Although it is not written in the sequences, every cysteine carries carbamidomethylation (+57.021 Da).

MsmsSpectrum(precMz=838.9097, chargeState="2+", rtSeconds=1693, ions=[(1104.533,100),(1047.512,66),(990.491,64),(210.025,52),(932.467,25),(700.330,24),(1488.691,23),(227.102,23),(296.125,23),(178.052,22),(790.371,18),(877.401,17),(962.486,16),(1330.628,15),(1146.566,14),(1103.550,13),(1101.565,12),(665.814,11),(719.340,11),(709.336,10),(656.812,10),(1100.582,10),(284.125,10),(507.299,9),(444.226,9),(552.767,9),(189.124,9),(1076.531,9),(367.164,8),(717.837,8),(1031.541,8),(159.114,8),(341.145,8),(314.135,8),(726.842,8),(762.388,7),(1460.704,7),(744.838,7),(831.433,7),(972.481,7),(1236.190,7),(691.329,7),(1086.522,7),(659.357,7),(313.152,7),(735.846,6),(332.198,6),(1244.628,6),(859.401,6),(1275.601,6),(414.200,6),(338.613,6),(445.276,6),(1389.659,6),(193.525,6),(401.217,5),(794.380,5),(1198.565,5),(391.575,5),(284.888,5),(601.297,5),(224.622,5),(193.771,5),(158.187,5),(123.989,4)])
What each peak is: y2 189.12, internal-PE 227.10, internal-GPE 284.13, internal-PES-H2O 296.13, b2-NH3 313.15, internal-PES 314.14, internal-GGPE 341.15, b3 401.22, b12++ 552.77, b13++ 601.30, b14-H2O++ 656.81, b14++ 665.81, b15-H2O++ 700.33, b15++ 709.34, b7 719.34, b16-H2O++ 735.85, b16++ 744.84, b8 790.37, b17++ 794.38, b9-H2O 859.40, b9 877.40, b10-H2O 972.48, b10 990.49, b11 1047.51, a12 1076.53, b12-H2O 1086.52, b12 1104.53, b14 1330.63, a16 1460.70, b16 1488.69
Shortlist:
#1 R[Label:13C(6)15N(4)]YASGSSASLGGPESAVA - near certain, 99%
Chemical formula: C63[13C]6H111N17[15N]4O27; Theoretical neutral mass: 1675.8041 Da; Error: +0.4 ppm; Explained intensity: 61%; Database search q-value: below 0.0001; Source protein: Plectin (PLEC, Q15149); Protein positions: 4667-4684; Observed mass: 1675.805 Da; Order taken from the database: R1-A3, S4-S7

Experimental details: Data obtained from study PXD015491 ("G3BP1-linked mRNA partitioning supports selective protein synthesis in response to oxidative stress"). Sample from Homo sapiens. The study asks how the stress granule nucleator G3BP1 partitions mRNAs and proteins under arsenite-induced oxidative stress in prostate cancer PC-3 cells. For proteomics, APEX proximity labelling compared heavy SILAC cells expressing APEX-G3BP1 with light SILAC cells expressing empty APEX vector, with or without arsenite. Biotinylated proteins were pulled down with streptavidin and the light and heavy samples were mixed per run. Conditions of this sample: strain: PC-3; material: cells; extract: streptavidin pull-down of APEX-biotinylated proteins; silac mix: light empty-vector APEX control and heavy APEX-G3BP1. Digestion enzyme: trypsin. The instrument in this experiment was Orbitrap Fusion Lumos; ions were fragmented by HCD.